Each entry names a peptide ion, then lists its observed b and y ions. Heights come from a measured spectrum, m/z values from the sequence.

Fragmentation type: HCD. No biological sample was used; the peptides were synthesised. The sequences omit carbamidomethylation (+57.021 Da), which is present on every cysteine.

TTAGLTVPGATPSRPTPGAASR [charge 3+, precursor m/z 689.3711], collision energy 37
175.119,6 (y1);
203.103,5 (b2);
262.151,1 (y2);
274.140,1 (b3);
331.161,5 (b4);
333.188,1 (y3);
404.225,1 (y4);
444.245,1 (b5);
456.754,1 (y9^2);
461.247,1 (y5);
500.270,1 (y10^2);
545.293,1 (b6);
548.797,5 (y11^2);
558.299,3 (y6);
599.320,2 (y12^2);
634.839,2 (y13^2);
659.347,1 (y7);
663.350,5 (y14^2);
711.876,100 (y15^2);
756.400,13 (y8);
761.410,17 (y16^2);
803.433,2 (b17^2);
811.934,34 (y17^2);
867.463,1 (b19^2);
868.476,5 (y18^2);
896.987,13 (y19^2);
932.505,14 (y20^2);
1096.586,1 (y11);
1422.745,1 (y15)

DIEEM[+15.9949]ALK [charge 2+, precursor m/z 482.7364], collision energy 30
147.113,49 (y1);
229.118,28 (b2);
260.197,17 (y2);
331.234,7 (y3);
478.269,8 (y4);
607.312,24 (y5);
736.355,100 (y6)

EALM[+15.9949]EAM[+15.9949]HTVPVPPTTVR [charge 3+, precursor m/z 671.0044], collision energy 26
175.119,1 (y1);
201.087,5 (b2);
314.171,2 (b3);
335.698,71 (y6^2);
433.758,13 (y8^2);
523.718,9 (b9^2);
573.252,5 (b10^2);
573.336,8 (y5);
621.778,2 (b11^2);
670.388,100 (y6);
769.457,4 (y7);
775.903,5 (y14^2);
849.421,7 (y15^2);
866.509,60 (y8);
905.963,7 (y16^2);
1046.428,2 (b9);
1145.497,12 (b10);
1341.618,2 (b12)

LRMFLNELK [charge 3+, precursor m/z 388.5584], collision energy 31
147.113,34 (y1);
201.120,4 (b3^2);
260.197,37 (y2);
270.192,51 (b2);
388.218,6 (b6^2);
401.233,46 (b3);
503.282,43 (y4);
525.792,1 (y8^2);
548.301,100 (b4);
616.366,12 (y5);
661.385,10 (b5);
763.435,2 (y6);
775.428,3 (b6)

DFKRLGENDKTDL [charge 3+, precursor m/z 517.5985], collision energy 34
132.102,45 (y1);
247.129,45 (y2);
263.103,11 (b2);
274.153,10 (b4^2);
330.695,2 (b5^2);
348.177,6 (y3);
359.206,2 (b6^2);
423.727,8 (b7^2);
476.271,13 (y4);
480.749,21 (b8^2);
538.262,32 (b9^2);
547.299,13 (b4);
580.799,30 (y10^2);
591.298,13 (y5);
602.309,48 (b10^2);
644.846,100 (y11^2);
652.833,61 (b11^2);
660.383,3 (b5);
705.341,11 (y6);
710.347,27 (b12^2);
717.404,4 (b6);
718.381,12 (y12^2);
834.384,2 (y7);
846.447,9 (b7);
891.405,3 (y8);
960.490,11 (b8);
1004.490,2 (y9);
1075.517,14 (b9)

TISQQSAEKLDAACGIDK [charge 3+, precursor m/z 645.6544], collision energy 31
147.113,6 (y1);
215.139,24 (b2);
262.140,11 (y2);
302.171,1 (b3);
375.224,2 (y3);
432.245,6 (y4);
545.782,3 (y10^2);
592.276,8 (y5);
601.307,1 (b11^2);
610.303,1 (y11^2);
645.822,4 (y12^2);
663.313,6 (y6);
689.338,13 (y13^2);
716.357,1 (b7);
734.350,11 (y7);
753.367,12 (y14^2);
817.396,3 (y15^2);
849.377,15 (y8);
860.912,100 (y16^2);
962.461,13 (y9);
1090.556,7 (y10);
1219.599,4 (y11);
1290.636,2 (y12);
1377.668,3 (y13)

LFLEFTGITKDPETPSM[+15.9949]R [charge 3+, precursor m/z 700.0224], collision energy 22
253.623,6 (y4^2);
261.160,69 (b2);
304.147,4 (y5^2);
374.244,14 (b3);
417.195,27 (y7^2);
474.708,4 (y8^2);
503.286,14 (b4);
506.239,18 (y4);
538.756,7 (y9^2);
589.280,15 (y10^2);
607.287,16 (y5);
633.342,10 (b11^2);
645.822,5 (y11^2);
650.355,7 (b5);
674.332,39 (y12^2);
681.869,3 (b12^2);
724.856,39 (y13^2);
736.329,3 (y6);
746.390,5 (b13^2);
751.403,6 (b6);
796.914,4 (b14^2);
798.390,46 (y14^2);
808.424,2 (b7);
833.382,14 (y7);
862.912,52 (y15^2);
919.454,100 (y16^2);
921.508,5 (b8);
948.409,5 (y8);
992.988,12 (y17^2);
1022.556,2 (b9);
1265.678,9 (b11)

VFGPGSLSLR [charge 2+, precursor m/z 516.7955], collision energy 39
175.119,69 (y1);
247.144,13 (b2);
288.203,6 (y2);
365.216,39 (y7^2);
375.235,14 (y3);
393.727,10 (y8^2);
488.319,8 (y4);
575.351,14 (y5);
632.373,59 (y6);
729.425,28 (y7);
786.447,100 (y8);
933.515,18 (y9)

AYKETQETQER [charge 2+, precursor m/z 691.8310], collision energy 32
175.119,10 (y1);
235.108,8 (b2);
304.162,4 (y2);
363.203,7 (b3);
432.220,5 (y3);
492.245,26 (b4);
533.268,18 (y4);
574.781,82 (y9^2);
593.293,5 (b5);
656.312,17 (y10^2);
662.310,21 (y5);
721.352,3 (b6);
790.369,27 (y6);
850.394,2 (b7);
891.417,82 (y7);
1020.459,100 (y8);
1148.554,25 (y9)

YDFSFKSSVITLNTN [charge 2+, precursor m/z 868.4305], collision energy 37
133.061,57 (y1);
234.108,72 (y2);
279.098,100 (b2);
348.151,18 (y3);
426.166,29 (b3);
513.198,34 (b4);
562.283,3 (y5);
638.316,3 (b11^2);
660.266,15 (b5);
788.361,16 (b6);
875.393,20 (b7);
962.425,21 (b8);
1061.494,39 (b9);
1174.578,9 (b10);
1275.626,6 (b11)